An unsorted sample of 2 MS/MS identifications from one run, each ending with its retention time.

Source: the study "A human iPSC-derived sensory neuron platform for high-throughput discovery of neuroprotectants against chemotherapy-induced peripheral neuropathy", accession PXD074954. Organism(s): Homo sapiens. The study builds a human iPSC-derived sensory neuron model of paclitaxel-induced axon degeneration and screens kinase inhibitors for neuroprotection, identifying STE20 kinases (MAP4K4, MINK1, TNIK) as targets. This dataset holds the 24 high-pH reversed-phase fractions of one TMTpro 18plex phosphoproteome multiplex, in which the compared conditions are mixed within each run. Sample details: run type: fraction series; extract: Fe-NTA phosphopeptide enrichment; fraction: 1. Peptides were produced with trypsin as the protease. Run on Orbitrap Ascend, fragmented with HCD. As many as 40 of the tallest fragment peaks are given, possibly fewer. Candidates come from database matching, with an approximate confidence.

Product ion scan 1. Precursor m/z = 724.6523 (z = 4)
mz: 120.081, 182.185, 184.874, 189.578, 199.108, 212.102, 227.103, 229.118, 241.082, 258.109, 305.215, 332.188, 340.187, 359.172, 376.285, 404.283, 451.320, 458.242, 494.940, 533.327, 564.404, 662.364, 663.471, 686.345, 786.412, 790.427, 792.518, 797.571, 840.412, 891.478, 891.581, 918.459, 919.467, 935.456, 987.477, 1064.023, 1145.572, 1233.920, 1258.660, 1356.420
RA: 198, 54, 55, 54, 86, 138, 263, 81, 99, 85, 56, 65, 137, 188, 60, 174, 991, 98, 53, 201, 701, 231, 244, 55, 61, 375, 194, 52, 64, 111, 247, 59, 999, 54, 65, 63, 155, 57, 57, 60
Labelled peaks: 919.467 b5, 451.320 y1, 564.404 y2, 790.427 b4, 227.103 internal EP, 891.581 y5, 663.471 y3, 662.364 b3, 533.327 b2, 120.081 imm. F, 792.518 y4, 359.172 internal PNF, 404.283 b1, 1145.572 b7, 212.102 internal PN, 340.187 internal PEL, 891.478 a5, 458.242 internal PNFV, 199.108 internal TP, 258.109 internal EQ, 229.118 internal VE, 376.285 a1, 1258.660 b8, 305.215 whole tag
Interpretation: [+304.2071]-VEEQEPELTSTPNFVVEVIK[+304.2071]
Confidence in the match: 99%
Retention time: 169.2 min

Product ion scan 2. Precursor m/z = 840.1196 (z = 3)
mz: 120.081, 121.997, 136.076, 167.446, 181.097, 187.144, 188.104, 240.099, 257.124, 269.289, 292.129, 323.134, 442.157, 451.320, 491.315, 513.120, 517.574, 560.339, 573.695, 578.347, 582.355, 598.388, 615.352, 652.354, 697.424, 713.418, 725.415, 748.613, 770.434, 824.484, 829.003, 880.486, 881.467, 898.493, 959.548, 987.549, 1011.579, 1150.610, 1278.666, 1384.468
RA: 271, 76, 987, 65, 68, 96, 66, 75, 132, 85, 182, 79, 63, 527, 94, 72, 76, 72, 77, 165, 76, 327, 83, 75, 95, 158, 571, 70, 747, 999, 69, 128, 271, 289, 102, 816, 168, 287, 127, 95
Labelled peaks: 824.484 b5, 136.076 imm. Y, 987.549 b6, 770.434 y4, 725.415 b4, 451.320 y1, 598.388 y2, 898.493 y5, 1150.610 b7, 881.467 y5-NH3, 120.081 imm. F, 292.129 internal YQ, 1011.579 y6, 578.347 b3, 713.418 y3, 257.124 internal QQ, 880.486 y5-H2O, 1278.666 b8, 959.548 a6, 697.424 a4, 491.315 b2, 560.339 b3-H2O
Interpretation: [+304.2071]-SVSFVYYQQTLQGDFK[+304.2071]
Confidence in the match: 99%
Retention time: 166.4 min